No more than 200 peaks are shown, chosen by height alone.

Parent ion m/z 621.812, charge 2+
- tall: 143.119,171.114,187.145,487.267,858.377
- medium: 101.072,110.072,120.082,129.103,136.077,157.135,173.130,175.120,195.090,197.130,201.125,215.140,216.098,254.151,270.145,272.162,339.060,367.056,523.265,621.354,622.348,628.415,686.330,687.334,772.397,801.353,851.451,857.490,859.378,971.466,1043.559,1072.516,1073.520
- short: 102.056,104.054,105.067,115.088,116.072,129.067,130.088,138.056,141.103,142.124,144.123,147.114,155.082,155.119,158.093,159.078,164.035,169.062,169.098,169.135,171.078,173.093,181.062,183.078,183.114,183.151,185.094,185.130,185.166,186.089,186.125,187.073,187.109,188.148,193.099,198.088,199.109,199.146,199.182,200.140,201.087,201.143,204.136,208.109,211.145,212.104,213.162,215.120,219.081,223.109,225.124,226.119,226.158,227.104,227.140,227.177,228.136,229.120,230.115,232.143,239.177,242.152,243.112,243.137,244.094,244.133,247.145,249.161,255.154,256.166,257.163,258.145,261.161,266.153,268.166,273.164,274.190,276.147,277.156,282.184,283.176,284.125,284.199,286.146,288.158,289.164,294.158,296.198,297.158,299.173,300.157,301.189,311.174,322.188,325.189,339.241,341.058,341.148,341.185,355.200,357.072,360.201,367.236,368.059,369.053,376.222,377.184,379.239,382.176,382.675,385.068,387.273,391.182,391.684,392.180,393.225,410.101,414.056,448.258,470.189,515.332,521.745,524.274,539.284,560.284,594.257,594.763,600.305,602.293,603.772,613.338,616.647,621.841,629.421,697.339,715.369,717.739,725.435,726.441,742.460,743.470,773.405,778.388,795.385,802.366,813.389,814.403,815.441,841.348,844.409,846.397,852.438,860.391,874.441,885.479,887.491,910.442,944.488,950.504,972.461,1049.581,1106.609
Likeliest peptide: AVTLGDYYQGR
ID confidence: confident, 99%
Runners-up: none
Theoretical neutral mass: 1241.6041 Da; Protein: Lipolysis-stimulated lipoprotein receptor (LSR, Q86X29); Organism: Homo sapiens; Order taken from the database: A1-V2
Peak identities: 101.072 Q immonium; 136.077 Y immonium; 143.119 a2; 144.123 a2 isotope; 158.093 y1-NH3; 171.114 b2; 175.120 y1; 232.143 y2; 254.151 b3-H2O; 255.154 b3-H2O isotope; 272.162 b3; 273.164 b3 isotope; 360.201 y3; 367.236 b4-H2O; 392.180 y6-H2O 2+; 523.265 y4; 539.284 b6-H2O; 686.330 y5; 687.334 y5 isotope; 801.353 y6; 841.348 y7-NH3; 858.377 y7; 859.378 y7 isotope; 971.466 y8; 972.461 y8 isotope; 1072.516 y9; 1073.520 y9 isotope

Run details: The sample was prepared from Homo sapiens. The sample: material: cell line. Fragmentation technique: HCD.